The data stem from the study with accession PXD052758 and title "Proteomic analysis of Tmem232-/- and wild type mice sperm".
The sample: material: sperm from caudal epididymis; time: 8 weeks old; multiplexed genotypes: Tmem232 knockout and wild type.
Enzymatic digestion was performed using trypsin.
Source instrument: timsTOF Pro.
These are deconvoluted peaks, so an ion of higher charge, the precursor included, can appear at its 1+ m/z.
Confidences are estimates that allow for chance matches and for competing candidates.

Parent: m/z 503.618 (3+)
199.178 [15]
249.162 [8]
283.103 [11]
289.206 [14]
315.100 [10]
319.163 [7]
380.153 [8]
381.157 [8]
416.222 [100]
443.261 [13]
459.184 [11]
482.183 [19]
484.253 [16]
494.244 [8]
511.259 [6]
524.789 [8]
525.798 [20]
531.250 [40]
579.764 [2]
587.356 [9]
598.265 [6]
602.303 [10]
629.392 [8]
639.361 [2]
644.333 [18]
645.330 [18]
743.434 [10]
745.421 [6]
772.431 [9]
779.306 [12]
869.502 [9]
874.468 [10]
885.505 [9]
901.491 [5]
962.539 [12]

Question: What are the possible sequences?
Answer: IIFSYIKLDPGSR (99%)

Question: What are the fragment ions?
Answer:
199.18,a2
416.22,y4
443.26,y8(2+)
524.79,y9(2+)
531.25,y5
644.33,y6
772.43,y7
885.51,y8